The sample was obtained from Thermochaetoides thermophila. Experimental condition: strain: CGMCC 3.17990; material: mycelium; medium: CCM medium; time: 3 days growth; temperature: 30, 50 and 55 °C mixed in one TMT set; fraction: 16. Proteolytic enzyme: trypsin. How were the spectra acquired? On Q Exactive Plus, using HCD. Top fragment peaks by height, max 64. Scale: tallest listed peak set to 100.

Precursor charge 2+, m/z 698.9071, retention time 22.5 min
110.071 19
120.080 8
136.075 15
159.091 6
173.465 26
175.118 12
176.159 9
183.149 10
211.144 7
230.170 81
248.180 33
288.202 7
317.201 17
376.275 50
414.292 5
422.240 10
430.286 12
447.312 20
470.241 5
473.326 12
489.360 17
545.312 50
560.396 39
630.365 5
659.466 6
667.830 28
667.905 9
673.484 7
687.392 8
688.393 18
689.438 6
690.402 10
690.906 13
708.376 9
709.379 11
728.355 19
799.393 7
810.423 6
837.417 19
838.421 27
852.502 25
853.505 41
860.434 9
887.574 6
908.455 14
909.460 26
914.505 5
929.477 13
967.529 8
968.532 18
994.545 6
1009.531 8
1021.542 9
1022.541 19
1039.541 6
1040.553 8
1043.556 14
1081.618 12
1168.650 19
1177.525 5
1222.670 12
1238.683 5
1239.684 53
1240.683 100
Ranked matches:
1. [TMT6plex]-SLDYEALK[TMT6plex] | 0.99
PTMs: a TMT 6/10/11-plex tag on the N-terminus and a TMT 6/10/11-plex tag on K8 | Elemental formula: C58[13C]8H107N11[15N]2O19 | Error: -1.3 ppm | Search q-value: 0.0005 | Source protein: Catalase-peroxidase (katG, G0SFS6) | Location: 53-60 | Taxon: Chaetomium thermophilum | Observed mass: 1395.800 Da
Peak identities: 376.275 y1; 489.360 y2; 560.396 y3; 689.438 y4; 852.502 y5; 967.529 y6; 317.201 b1; 430.286 b2; 545.312 b3; 708.376 b4; 837.417 b5; 908.455 b6; 1021.542 b7; 136.075 Imm-Y; 230.170 tag ion